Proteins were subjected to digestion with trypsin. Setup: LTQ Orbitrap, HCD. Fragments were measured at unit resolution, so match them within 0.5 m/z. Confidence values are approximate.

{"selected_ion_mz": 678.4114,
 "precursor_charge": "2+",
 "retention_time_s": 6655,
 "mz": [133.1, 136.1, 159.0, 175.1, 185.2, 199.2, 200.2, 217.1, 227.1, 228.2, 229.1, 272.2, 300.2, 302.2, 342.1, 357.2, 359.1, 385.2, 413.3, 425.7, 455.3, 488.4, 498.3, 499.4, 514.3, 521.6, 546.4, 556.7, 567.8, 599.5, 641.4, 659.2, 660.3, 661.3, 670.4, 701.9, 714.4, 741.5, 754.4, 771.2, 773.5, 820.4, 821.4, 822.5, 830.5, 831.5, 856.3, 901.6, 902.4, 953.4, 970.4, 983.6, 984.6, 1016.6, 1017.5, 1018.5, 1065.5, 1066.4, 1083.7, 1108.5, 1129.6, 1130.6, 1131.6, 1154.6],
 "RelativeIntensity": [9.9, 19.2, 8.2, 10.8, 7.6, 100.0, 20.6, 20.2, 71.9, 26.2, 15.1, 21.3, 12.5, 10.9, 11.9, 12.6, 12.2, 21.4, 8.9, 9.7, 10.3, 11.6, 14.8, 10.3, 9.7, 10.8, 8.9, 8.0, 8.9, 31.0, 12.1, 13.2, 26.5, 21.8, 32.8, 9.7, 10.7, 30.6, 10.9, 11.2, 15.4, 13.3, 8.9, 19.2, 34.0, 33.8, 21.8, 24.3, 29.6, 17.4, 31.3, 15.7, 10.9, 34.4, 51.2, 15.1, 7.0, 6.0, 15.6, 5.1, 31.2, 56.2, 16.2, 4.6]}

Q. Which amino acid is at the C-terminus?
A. K, lysine.

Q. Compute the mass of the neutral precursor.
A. (m/z − 1.00728) × 2 = 1354.808 Da.

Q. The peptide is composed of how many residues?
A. Residue count: 13.

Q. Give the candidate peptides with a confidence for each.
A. LLLDAGITAELVK, very strong

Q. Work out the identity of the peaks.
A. 199.2 is a2 | 227.1 is b2 | 359.1 is y3 | 455.3 is b4 | 488.4 is y4 | 498.3 is a5 | 660.3 is y6 | 670.4 is p-NH3++ | 773.5 is y7 | 830.5 is y8 | 901.6 is y9 | 1016.6 is y10 | 1129.6 is y11

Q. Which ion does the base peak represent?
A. The peak at m/z 199.2 comes from a2, that is, the first 2 residues (LL), charge 1+, minus CO.

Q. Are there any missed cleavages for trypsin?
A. None present.

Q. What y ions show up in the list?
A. y3, y4, y6, y7, y8, y9, y10 and y11.

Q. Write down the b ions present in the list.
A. b2 and b4.